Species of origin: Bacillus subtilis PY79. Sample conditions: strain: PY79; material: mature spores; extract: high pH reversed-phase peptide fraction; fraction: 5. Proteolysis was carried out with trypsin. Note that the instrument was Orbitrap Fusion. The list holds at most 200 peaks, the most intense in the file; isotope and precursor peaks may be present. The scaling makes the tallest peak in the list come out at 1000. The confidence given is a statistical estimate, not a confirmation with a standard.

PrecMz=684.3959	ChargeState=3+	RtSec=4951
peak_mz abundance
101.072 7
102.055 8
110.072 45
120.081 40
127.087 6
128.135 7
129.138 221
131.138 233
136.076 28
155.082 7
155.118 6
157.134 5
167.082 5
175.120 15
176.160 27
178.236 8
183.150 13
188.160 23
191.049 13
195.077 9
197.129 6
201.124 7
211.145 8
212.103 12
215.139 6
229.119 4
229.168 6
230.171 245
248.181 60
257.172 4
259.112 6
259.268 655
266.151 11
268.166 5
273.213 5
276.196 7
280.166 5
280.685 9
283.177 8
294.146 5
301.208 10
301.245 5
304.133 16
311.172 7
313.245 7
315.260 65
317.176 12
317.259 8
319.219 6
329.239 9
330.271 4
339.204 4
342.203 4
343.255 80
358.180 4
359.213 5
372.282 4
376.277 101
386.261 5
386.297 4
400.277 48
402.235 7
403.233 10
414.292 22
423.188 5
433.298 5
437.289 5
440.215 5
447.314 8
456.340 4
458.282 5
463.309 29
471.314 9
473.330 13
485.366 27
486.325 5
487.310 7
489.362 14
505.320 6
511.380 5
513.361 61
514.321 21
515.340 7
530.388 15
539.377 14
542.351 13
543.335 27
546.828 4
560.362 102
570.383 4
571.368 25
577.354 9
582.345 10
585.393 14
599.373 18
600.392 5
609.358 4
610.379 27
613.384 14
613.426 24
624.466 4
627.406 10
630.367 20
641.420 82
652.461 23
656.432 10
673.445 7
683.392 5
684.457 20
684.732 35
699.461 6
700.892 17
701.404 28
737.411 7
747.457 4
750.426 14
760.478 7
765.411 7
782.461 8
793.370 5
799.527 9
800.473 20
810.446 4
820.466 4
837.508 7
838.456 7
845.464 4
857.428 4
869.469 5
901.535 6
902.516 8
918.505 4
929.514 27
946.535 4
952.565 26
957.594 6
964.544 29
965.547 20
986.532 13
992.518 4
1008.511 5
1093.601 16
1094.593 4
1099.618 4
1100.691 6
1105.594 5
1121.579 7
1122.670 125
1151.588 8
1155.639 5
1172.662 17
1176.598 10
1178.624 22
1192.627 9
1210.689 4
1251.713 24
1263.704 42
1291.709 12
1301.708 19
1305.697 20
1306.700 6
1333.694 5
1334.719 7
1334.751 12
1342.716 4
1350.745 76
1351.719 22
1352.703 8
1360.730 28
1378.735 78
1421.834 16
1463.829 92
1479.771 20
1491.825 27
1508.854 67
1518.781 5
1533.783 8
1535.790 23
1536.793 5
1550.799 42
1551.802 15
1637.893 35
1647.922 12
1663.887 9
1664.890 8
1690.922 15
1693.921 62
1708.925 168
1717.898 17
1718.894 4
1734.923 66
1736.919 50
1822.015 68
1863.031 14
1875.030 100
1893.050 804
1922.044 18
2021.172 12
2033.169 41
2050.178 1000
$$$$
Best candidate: unassigned
Precursor neutral mass: 2050.166 Da